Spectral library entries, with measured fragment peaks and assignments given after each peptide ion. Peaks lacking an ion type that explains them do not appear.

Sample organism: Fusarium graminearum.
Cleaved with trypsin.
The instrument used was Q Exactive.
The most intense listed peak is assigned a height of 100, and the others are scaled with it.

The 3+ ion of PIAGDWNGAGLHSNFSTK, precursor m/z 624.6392
129.103 10 y1-H2O
130.086 8 y1-NH3
147.113 10 y1
159.092 30 y3-H2O^2
183.150 100 a2
211.144 30 b2
230.149 3 y2-H2O
248.161 13 y2
282.182 6 b3
301.130 4 int. WN
335.192 9 y3
410.700 6 y7^2
430.174 4 int. AGDW
454.232 8 b5
482.262 7 y4
495.758 4 y9^2
559.783 5 y11^2
596.300 10 y5
616.807 8 y12^2
683.337 24 y6
700.840 3 y13-H2O^2
701.337 11 y13-NH3^2
709.846 14 y13^2
758.846 4 y14-NH3^2
767.357 3 y14^2
787.358 4 y15-NH3^2
795.864 7 y15^2
796.365 8 y15^2 13C
802.387 6 y7-H2O
820.397 27 y7
822.382 5 y16-H2O^2
822.878 10 y16-NH3^2
831.389 18 y16^2
879.423 5 y17-NH3^2
933.477 3 y8
972.481 4 y9-H2O
990.502 33 y9
1061.540 11 y10
1118.559 22 y11
1215.582 4 y12-NH3
1232.613 13 y12
Confidence: 0.99

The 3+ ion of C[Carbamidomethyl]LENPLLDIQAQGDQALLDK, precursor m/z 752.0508
183.150 14 int. PL-CO
200.104 15 int. QA
201.124 45 int. LD-CO
211.144 14 int. PL
212.104 18 int. NP
229.119 37 int. LD
242.152 16 int. IQ
244.092 12 int. EN
246.128 67 a2
262.141 60 y2
274.123 40 b2
301.114 13 int. QGD
357.176 21 int. LEN
372.154 27 int. AQGD
375.225 57 y3
403.165 36 b3
428.213 11 int. DIQA
439.257 48 int. PLLD
485.247 12 y9-H2O^2
488.308 34 y4
517.209 98 b4
559.346 22 y5
584.800 21 y11-H2O^2
597.241 22 b5-NH3
614.262 45 b5
670.379 15 y6-NH3
687.403 36 y6
710.326 14 b6-NH3
727.349 53 b6
802.431 17 y7
823.407 16 b7-NH3
840.434 38 b7
859.453 100 y8
938.438 22 b8-NH3
955.454 87 b8
970.496 45 y9-NH3
987.522 34 y9
1058.553 96 y10
1169.584 45 y11-NH3
1186.605 26 y11
1299.678 16 y12
Confidence: 0.99